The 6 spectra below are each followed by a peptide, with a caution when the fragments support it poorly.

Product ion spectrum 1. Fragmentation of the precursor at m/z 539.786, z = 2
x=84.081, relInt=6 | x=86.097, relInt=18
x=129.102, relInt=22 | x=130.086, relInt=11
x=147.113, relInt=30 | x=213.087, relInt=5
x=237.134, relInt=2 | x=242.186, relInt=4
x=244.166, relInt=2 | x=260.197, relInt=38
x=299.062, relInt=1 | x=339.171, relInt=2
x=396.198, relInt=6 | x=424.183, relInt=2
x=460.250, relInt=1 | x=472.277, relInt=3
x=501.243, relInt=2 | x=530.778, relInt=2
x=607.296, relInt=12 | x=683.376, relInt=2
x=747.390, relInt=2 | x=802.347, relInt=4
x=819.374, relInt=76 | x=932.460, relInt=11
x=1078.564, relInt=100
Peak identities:
- y1 +K, 147.113
- y2 +I, 260.197
- y4 +PD, 472.277
- y6 +PN, 683.376
- b3 +[Formyl]-NPR, 396.198
- b5 +PN, 607.296
- b7 +PD, 819.374
- b8 +I, 932.460
- y1-H2O, 129.102
- y1-NH3, 130.086
- y2-H2O, 242.186
- y8-NH3++, 460.250
- b7-NH3, 802.347
- p-H2O++, 530.778
- p, 1078.564
- int(PD), 213.087
- int(PNPD), 424.183
- Imm-K-NH3, 84.081
- Imm-L/I, 86.097
Top hit: [Formyl]-NPRPNPDIK [85%]; or another sequence or form [15%]

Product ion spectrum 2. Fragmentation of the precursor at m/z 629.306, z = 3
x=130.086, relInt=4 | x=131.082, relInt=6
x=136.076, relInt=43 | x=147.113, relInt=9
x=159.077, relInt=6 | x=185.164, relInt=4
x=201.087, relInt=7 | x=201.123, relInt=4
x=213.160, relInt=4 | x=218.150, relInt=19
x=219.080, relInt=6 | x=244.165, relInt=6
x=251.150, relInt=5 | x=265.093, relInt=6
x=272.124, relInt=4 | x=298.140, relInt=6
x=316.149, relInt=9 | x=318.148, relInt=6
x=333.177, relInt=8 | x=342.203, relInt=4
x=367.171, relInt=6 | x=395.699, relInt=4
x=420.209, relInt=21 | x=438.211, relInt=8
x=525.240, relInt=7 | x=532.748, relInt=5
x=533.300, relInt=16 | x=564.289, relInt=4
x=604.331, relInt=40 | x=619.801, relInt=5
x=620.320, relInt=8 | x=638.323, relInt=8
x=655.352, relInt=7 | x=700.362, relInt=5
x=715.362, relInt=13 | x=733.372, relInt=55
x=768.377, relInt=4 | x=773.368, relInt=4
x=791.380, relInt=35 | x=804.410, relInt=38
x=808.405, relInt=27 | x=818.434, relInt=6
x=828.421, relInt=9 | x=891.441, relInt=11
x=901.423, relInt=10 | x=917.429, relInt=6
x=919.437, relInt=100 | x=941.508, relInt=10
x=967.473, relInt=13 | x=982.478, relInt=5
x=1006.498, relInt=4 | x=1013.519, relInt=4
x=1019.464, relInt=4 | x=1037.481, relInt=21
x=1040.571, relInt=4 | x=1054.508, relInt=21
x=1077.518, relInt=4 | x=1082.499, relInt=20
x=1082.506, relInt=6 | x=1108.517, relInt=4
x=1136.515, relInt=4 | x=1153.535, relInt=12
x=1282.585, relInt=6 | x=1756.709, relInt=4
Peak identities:
- y1 +K, 147.113
- y2 +A, 218.150
- y3 +D, 333.177
- y4 +S, 420.209
- y6 +AL, 604.331
- y7 +E, 733.372
- y8 +A, 804.410
- y9 +Y, 967.473
- b2 +SA, 159.077
- b4 +AH, 367.171
- b5 +A, 438.211
- b6 +S, 525.240
- b7 +L, 638.323
- b8 +H[Oxidation], 791.380
- b9 +Q, 919.437
- b10 +Y, 1082.499
- b11 +A, 1153.535
- b12 +E, 1282.585
- y1-NH3, 130.086
- y2-NH3, 201.123
- y3-NH3, 316.149
- y7-H2O, 715.362
- y10-H2O, 1077.518
- b7-H2O, 620.320
- b8-H2O, 773.368
- b9-H2O, 901.423
- b10-H2O++, 532.748
- b11-NH3, 1136.515
- a2, 131.082
- a9, 891.441
- a10, 1054.508
- int(AE), 201.087
- int(AEA), 272.124
- Imm-Y, 136.076
Top hit: SAAHASLH[Oxidation]QYAEALSDAK [90%]

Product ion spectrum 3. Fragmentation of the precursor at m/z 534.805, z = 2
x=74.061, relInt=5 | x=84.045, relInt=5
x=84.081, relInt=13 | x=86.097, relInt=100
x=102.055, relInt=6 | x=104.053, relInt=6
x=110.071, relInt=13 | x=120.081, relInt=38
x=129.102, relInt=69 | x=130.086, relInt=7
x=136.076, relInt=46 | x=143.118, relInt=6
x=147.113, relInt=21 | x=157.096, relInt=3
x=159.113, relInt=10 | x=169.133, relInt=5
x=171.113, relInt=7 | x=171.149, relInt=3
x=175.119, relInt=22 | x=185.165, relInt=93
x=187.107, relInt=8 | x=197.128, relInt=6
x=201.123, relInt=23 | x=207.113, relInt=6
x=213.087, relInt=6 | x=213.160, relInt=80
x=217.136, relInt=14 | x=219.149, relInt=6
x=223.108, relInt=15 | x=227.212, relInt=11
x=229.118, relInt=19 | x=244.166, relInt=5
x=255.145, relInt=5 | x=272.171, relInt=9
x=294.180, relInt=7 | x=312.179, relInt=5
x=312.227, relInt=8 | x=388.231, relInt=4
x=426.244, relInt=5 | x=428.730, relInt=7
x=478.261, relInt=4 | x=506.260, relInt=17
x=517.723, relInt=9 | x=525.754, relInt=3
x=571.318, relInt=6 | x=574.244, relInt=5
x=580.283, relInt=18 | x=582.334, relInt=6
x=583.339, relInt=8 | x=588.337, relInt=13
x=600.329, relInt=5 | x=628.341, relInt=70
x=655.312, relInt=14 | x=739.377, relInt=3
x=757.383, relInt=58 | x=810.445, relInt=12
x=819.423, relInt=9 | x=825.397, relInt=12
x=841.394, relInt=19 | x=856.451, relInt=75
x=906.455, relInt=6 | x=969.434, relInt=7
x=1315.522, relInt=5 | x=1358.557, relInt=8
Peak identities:
- y1 +R, 175.119
- y2 +P, 272.171
- y5 +AS[Formyl]I, 571.318
- y6 +G, 628.341
- y7 +E, 757.383
- y8 +V, 856.451
- y8++, 428.730
- y9++ +V, 478.261
- b2 +LV, 213.160
- b3 +V, 312.227
- y2-NH3, 255.145
- y7-H2O, 739.377
- a2, 185.165
- int(VE-CO), 201.123
- int(VE), 229.118
- Imm-E-H2O, 84.045
- Imm-L/I, 86.097
- Imm-E, 102.055
Top hit: LVVEGAS[Formyl]IPR [85%]; or another sequence or form [15%]

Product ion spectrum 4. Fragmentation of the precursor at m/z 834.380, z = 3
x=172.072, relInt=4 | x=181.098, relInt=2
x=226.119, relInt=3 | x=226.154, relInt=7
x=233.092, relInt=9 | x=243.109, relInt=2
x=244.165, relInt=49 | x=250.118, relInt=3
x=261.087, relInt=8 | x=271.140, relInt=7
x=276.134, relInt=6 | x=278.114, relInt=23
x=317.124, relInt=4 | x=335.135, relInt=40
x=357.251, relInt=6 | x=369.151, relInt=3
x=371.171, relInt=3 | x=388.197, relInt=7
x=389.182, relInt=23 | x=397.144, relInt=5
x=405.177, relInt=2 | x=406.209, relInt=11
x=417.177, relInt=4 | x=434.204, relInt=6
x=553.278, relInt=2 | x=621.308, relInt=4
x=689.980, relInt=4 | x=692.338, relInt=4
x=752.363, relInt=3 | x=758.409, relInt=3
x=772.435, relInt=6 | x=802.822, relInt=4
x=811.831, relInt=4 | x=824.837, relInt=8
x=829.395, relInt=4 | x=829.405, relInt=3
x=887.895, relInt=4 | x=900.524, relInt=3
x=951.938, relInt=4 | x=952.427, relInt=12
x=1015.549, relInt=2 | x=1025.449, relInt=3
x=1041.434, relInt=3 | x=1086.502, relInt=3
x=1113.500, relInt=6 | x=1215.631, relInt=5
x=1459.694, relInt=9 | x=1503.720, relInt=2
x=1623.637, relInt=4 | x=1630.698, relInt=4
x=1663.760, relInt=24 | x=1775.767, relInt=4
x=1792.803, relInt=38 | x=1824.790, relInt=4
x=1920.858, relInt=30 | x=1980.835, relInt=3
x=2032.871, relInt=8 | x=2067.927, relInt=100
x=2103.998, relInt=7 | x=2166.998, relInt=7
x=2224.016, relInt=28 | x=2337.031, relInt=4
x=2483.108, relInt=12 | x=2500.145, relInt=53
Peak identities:
- y2 +PK, 244.165
- y3 +L, 357.251
- y7, 772.435
- y8 +K, 900.524
- y9 +D, 1015.549
- y11 +AE, 1215.631
- y13 +C[Carbamidomethyl]Q, 1503.720
- y13++, 752.363
- y14 +C[Carbamidomethyl], 1663.760
- y15 +E, 1792.803
- y16 +Q, 1920.858
- y17 +F, 2067.927
- y18 +V, 2166.998
- y19 +G, 2224.016
- b2 +YN, 278.114
- b3 +G, 335.135
- b4 +V, 434.204
- y2-H2O, 226.154
- y15-NH3, 1775.767
- y15-H2O++, 887.895
- y16-NH3++, 952.427
- b2-NH3, 261.087
- b3-H2O, 317.124
- b4-NH3, 417.177
- a2, 250.118
- a4, 406.209
- int(NG), 172.072
- int(NGV), 271.140
- int(FQ), 276.134
- int(FQE), 405.177
Top hit: YNGVFQEC[Carbamidomethyl]C[Carbamidomethyl]QAEDKGAC[Propionamide]LLPK [70%]; or another sequence or form [30%]

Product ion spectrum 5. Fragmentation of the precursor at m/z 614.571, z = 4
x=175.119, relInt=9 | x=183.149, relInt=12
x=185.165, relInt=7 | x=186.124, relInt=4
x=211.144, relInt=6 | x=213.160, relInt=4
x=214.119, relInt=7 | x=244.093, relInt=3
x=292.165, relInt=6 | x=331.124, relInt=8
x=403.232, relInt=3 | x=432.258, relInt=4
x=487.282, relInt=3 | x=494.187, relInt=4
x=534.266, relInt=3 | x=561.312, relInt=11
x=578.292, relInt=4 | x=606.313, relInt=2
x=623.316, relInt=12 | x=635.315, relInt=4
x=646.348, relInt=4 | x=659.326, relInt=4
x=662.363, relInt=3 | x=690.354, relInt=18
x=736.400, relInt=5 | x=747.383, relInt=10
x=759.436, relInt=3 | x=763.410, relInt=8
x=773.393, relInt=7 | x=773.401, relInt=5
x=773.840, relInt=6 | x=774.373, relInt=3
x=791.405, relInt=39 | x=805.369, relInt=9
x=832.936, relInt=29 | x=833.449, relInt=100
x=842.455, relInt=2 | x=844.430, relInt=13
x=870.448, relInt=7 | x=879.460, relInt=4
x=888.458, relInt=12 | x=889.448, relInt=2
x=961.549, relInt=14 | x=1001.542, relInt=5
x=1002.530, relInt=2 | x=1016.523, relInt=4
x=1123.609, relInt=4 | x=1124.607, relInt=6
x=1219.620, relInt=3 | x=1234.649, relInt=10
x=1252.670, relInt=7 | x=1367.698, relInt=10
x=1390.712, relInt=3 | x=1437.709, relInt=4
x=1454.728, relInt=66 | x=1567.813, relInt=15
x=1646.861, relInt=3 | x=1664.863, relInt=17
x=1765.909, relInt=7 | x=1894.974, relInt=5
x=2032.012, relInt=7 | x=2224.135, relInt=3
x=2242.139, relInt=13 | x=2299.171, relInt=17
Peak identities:
- y1 +R, 175.119
- y3 +LD, 403.232
- y5 +GY, 623.316
- y6 +L, 736.400
- y7 +P, 833.449
- y8 +K, 961.549
- y9 +Y, 1124.607
- y10 +Q, 1252.670
- y11 +D, 1367.698
- y12 +S, 1454.728
- y13 +I, 1567.813
- y14 +P, 1664.863
- y14++, 832.936
- y15 +T, 1765.909
- y17 +HE, 2032.012
- y19 +PL, 2242.139
- y20 +G, 2299.171
- b2 +[Formyl]-KG, 214.119
- b5 +PLH, 561.312
- b6 +E, 690.354
- b7 +T, 791.405
- b8 +P, 888.458
- b9 +I, 1001.542
- y10-H2O, 1234.649
- y12-NH3, 1437.709
- y14-H2O, 1646.861
- y19-H2O, 2224.135
- b7-H2O, 773.393
- b7-NH3, 774.373
- b8-H2O, 870.448
- a2, 186.124
- a6, 662.363
- a7, 763.410
- int(PL-CO), 183.149
- int(PL), 211.144
- int(DQ), 244.093
- int(YK), 292.165
- int(SDQ), 331.124
- int(SDQY), 494.187
- int(PLHET), 578.292
Top hit: [Formyl]-KGPLHETPISDQYKPLGYLDR [85%]; or another sequence or form [15%]

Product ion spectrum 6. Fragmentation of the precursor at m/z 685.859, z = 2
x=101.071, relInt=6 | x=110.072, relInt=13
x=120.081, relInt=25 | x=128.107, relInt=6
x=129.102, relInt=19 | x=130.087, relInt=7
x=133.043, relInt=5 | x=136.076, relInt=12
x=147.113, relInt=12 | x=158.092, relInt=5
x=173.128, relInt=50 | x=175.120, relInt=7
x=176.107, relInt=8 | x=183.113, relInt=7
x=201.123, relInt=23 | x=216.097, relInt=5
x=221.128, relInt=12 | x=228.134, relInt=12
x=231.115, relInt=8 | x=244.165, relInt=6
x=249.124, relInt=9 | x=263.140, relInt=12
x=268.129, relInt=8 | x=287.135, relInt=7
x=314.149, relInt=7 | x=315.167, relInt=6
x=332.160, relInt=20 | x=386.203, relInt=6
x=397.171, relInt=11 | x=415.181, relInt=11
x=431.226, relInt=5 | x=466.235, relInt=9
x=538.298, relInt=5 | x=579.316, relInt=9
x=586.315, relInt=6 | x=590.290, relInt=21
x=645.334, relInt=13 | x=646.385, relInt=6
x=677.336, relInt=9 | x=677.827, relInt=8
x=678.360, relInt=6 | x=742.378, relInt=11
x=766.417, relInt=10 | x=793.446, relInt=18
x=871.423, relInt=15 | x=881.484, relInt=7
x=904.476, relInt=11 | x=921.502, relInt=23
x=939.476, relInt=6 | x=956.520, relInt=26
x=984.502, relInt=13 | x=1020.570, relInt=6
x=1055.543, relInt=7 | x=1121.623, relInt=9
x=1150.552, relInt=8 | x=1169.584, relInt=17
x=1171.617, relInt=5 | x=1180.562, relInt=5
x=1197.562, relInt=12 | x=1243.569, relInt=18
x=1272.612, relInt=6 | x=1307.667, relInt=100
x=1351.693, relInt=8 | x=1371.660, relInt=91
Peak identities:
- y1 +K, 147.113
- y4 +STM, 466.235
- y5 +I, 579.316
- y6 +Y, 742.378
- y7 +E, 871.423
- y8 +L, 984.502
- y9 +A, 1055.543
- y10 +N, 1169.584
- b2 +VT, 201.123
- b3 +N, 315.167
- b4 +A, 386.203
- b8, 904.476
- y1-H2O, 129.102
- y1-NH3, 130.087
- b2-H2O, 183.113
- a2, 173.128
- int(TNA), 287.135
- Imm-Y, 136.076
Top hit: VTNALEYISTMK isolated at M+1 [99%]

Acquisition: Sample species: Arabidopsis thaliana. Protease: trypsin. MS/MS acquired on Q Exactive HF. Fragment m/z values are singly charged equivalents where a charge could be assigned, and as recorded otherwise.